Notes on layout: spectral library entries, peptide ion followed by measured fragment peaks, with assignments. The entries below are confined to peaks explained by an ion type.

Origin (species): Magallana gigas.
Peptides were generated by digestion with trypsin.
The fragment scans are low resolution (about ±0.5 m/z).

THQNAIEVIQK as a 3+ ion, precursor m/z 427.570
276.74 257 b5^2
333.34 533 b6^2
365.42 158 y6^2
388.38 120 y3
397.82 138 b7^2
447.38 122 b8^2
481.28 46 b4
487.23 207 y4
503.91 76 b9^2
552.26 470 b5
553.26 75 b5 M+1
616.41 999 y5
617.40 198 y5 M+1
665.37 97 b6
729.50 199 y6
730.49 48 y6 M+1
Conf.: 0.99

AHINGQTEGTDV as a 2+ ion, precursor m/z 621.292
233.14 79 y2
373.26 44 y4-H2O
391.29 72 y4
436.30 31 b4
520.24 97 y5
553.93 240 b11-H2O^2
562.87 468 b11^2
593.34 60 a6
603.45 557 b6-H2O
612.50 999 precursor-H2O^2
722.35 99 b7
723.39 30 b7 M+1
806.36 26 y8
851.42 192 b8
852.43 75 b8 M+1
908.46 42 b9
1009.39 143 b10
1010.46 52 b10 M+1
Conf.: 0.99

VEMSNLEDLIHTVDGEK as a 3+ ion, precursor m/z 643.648
201.13 27 a2
229.11 54 b2
567.86 46 y15^3
628.54 74 y11^2
632.28 59 b11-H2O^2
684.80 21 y12^2
742.12 54 y13^2
785.64 213 y14^2
799.16 22 b14^2
851.17 999 y15^2
915.66 100 y16^2
Conf.: 0.99

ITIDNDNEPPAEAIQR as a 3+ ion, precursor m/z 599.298
303.28 26 y2
416.37 31 y3
441.40 999 y8^2
487.39 69 y4
488.32 26 y4 M+1
616.43 29 y5
784.37 212 y7
785.46 38 y7 M+1
881.51 94 y8
882.56 24 y8 M+1
915.42 273 b8
916.39 56 b8 M+1
Conf.: 0.99

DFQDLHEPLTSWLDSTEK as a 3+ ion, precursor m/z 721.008
464.29 130 y4
548.46 155 b9^2
579.29 597 y5
580.36 178 y5 M+1
599.00 443 b10^2
692.37 999 y6
693.39 402 y6 M+1
703.43 516 y12^2
726.58 256 b12-H2O^2
735.50 400 b12^2
783.09 212 b13-H2O^2
792.05 687 b13^2
849.58 276 b14^2
878.42 461 y7
879.47 244 y7 M+1
886.18 282 y15^2
893.05 116 b15^2
965.39 382 y8 or b8-NH3
1008.18 208 b17^2
1066.43 170 y9
1067.39 109 y9 M+1
1095.48 213 b9
1096.55 111 b9 M+1
Conf.: 0.99